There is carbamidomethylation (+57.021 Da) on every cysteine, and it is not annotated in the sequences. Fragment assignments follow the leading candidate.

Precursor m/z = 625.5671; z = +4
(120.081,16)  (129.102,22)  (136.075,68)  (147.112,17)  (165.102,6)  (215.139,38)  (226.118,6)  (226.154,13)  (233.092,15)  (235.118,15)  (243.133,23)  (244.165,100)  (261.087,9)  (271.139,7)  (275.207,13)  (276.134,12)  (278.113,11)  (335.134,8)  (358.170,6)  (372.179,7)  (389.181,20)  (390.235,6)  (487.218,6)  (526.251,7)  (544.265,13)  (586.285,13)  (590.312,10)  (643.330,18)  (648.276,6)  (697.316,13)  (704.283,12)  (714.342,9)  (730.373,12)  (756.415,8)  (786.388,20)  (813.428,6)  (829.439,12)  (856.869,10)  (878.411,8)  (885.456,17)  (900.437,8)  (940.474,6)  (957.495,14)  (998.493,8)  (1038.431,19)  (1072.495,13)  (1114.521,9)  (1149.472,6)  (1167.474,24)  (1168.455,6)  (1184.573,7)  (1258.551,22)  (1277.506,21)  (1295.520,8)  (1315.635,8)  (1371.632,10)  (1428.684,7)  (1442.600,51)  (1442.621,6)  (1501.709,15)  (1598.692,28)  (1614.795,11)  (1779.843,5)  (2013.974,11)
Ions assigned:
147.11  y1
244.17  y2
730.37  y6
829.44  y7
957.50  y8
1315.64  y12
1501.71  y14
1614.80  y15
243.13  b2
786.39  b7
885.46  b8
129.10  y1-18
226.15  y2-18
940.47  y8-17
1184.57  y22-18^2
215.14  a2
358.17  internal NKD
372.18  internal PHH
544.27  internal PHHTA
643.33  internal PHHTAV
Assignment: IEPHHTAVLGEGDSVQVENKDPK
Est. probability: 0.90
Chemical formula: C107H171N31O38 | Intensity explained: 39% | Backbone bonds with an ion: 10 of 22 | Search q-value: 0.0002 | Observed mass: 2498.239 Da | Residues whose order the peaks leave open: I1-E2, P3-A7, G10-E11, G12-V15, E18-D21

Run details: The peptides result from digestion with trypsin. Instrument for these spectra: Orbitrap Fusion Lumos.